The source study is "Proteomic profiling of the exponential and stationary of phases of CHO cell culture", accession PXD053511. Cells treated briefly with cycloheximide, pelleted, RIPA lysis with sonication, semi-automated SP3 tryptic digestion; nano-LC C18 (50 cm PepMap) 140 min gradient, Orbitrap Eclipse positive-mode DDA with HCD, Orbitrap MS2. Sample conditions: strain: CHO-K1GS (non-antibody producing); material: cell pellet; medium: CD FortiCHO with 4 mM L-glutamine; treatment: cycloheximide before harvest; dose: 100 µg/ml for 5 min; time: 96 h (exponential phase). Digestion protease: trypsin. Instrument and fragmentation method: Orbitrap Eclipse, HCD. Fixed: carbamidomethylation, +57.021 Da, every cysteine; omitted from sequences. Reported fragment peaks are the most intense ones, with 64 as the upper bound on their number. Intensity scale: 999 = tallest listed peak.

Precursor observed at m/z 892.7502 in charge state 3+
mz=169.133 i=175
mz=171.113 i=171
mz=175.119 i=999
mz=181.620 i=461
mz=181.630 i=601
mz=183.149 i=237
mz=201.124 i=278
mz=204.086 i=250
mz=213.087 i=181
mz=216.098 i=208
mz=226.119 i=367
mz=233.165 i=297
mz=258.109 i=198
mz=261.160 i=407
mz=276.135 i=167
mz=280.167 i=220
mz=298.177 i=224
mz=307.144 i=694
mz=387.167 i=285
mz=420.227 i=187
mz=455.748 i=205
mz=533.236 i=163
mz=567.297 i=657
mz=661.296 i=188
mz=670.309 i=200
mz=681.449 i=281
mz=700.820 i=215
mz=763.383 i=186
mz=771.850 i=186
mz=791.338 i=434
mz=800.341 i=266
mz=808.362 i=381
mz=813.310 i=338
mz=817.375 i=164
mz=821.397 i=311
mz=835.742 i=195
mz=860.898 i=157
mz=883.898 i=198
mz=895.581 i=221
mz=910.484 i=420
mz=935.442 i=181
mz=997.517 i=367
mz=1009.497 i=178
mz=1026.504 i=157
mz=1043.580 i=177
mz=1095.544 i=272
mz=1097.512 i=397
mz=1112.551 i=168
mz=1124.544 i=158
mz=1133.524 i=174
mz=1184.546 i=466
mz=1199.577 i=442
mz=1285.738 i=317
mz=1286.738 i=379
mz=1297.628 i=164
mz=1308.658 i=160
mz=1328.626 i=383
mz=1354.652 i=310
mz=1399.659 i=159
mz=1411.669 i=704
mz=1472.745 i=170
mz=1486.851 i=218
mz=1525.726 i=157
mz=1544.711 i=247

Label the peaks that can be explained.
276.14 [b2+], 307.14 [y2+], 387.17 [b3-NH3+], 420.23 [y3+], 455.75 [y7++], 533.24 [b4+], 567.30 [y4+], 661.30 [b5+], 670.31 [internal PDISQE], 791.34 [b6-NH3+], 808.36 [b6+], 910.48 [y7+], 997.52 [y8+], 1112.55 [y9+], 1133.52 [b9+], 1199.58 [y10+], 1328.63 [y11+]

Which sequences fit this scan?
QFQEQFPDISQESDSPFVFICK (99%)

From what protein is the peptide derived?
Activating signal cointegrator 1 (Trip4, A0A8C2MQU1), residues 521 to 542.

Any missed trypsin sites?
Count: 0.

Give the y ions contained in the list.
y2, y3, y4, y7, y8, y9, y10 and y11.

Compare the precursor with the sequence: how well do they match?
The error is +2.8 ppm, given a calculated m/z of 892.7477.